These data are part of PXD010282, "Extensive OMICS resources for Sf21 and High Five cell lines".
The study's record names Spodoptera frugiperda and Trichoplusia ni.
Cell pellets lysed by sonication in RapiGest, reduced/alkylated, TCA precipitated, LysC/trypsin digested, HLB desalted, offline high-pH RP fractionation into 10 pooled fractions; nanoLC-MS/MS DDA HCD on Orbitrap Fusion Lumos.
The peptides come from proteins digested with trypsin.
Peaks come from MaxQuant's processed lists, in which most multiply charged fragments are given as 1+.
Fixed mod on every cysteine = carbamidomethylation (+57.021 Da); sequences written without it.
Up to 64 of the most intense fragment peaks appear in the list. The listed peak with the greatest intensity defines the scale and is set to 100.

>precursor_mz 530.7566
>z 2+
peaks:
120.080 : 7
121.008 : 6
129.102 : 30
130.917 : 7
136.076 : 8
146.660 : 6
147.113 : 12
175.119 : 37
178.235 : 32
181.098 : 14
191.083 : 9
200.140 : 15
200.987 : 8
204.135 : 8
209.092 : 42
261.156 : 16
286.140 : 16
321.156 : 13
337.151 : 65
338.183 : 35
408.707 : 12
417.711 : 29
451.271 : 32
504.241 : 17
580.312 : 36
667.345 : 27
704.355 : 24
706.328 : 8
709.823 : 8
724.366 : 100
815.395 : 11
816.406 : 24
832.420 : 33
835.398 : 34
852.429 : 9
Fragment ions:
mz,ion
136.076,Imm-Y
175.119,y1
181.098,a2
191.083,b2-H2O
209.092,b2
321.156,y2-NH3
337.151,b3
338.183,y2
417.711,y7-H2O^2+
451.271,y3
580.312,y4
667.345,y5
724.366,y6
835.398,y7-NH3
852.429,y7
Possible identities:
#1 [Gln->pyro-Glu]-QPQGSEIYR 0.99
Theoretical neutral mass: 1059.4985 Da
Precursor mass error: +0.1 ppm
Share of listed intensity explained: 62%
Bonds covered: 7 of 8
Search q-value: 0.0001
Order not shown by the fragments: Q1-P2